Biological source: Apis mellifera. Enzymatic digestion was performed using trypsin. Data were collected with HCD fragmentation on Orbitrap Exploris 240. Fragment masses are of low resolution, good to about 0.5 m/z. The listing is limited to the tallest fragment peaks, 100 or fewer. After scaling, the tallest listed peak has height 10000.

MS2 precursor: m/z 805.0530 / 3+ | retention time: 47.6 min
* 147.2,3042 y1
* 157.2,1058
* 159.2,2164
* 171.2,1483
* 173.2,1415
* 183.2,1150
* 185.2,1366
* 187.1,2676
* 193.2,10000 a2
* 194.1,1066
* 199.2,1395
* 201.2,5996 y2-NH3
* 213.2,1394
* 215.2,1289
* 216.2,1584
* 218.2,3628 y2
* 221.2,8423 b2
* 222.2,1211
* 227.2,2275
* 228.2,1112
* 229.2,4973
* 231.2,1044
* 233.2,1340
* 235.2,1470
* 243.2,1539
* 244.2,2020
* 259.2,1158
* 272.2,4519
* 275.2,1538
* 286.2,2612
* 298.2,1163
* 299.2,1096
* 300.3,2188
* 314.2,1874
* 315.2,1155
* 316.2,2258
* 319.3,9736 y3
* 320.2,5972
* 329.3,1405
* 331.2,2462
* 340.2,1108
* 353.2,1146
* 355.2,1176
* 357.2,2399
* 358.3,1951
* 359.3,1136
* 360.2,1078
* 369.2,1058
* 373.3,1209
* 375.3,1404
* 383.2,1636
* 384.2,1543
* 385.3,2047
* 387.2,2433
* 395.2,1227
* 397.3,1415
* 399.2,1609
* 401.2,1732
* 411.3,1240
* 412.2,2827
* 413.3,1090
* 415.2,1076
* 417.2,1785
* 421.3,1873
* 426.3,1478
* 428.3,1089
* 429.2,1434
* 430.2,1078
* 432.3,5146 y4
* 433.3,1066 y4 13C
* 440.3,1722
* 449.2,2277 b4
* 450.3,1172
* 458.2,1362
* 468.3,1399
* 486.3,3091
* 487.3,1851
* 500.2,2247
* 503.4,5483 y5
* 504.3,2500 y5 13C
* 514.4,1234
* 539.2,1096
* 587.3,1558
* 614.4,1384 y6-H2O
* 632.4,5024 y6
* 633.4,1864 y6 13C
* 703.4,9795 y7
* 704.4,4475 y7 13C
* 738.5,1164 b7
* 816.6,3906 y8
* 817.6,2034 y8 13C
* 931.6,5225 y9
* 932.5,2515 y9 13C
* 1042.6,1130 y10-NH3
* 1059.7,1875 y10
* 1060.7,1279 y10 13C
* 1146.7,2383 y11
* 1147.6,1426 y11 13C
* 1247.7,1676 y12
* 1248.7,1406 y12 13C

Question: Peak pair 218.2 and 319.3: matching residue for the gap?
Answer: The gap comes to 101.1. The residue that fits is threonine (T), residue mass 101.0.

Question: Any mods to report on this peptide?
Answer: None.

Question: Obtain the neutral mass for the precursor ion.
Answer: It comes to 2412.137 Da, via (m/z − 1.00728) × 3.

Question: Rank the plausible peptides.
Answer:
- GYVEMTGIDAETSQDIAEAITAK [99%]

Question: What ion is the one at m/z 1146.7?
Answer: The peak at m/z 1146.7 is assigned to y11, which represents the last 11 residues (SQDIAEAITAK), charge 1+.